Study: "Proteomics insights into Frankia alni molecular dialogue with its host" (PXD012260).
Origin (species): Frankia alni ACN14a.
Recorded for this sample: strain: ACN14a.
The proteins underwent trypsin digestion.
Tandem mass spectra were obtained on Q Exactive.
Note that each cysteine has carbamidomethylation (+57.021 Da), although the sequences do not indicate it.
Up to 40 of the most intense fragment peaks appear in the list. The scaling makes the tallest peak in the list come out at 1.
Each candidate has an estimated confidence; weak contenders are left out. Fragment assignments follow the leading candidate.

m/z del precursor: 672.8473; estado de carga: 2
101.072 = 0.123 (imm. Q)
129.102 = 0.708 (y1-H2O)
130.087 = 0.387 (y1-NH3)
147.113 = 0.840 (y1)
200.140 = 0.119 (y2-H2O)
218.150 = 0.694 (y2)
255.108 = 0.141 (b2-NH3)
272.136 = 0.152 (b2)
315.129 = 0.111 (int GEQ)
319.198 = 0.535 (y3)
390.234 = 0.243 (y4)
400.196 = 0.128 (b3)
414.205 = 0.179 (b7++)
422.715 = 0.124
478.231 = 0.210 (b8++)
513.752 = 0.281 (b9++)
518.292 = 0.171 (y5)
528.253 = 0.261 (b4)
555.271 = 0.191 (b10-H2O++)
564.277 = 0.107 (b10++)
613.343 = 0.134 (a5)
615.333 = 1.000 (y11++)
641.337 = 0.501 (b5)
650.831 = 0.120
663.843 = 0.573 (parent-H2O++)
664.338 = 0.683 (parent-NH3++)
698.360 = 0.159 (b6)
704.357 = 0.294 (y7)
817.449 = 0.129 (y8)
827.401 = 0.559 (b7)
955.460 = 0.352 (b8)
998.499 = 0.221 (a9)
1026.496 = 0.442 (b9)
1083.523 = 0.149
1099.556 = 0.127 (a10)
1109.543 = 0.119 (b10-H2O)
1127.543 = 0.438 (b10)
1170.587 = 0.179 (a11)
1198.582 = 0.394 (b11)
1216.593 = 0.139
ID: DRQQIGEQATAK
Assignment confidence: very strong
Formula: C54H93N19O21
Matched intensity: 96%
Bond coverage: 11 of 11
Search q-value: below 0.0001
Protein match: Protein GrpE (grpE, Q0RBC3)
Species: Frankia alni
Measured neutral mass: 1343.680 Da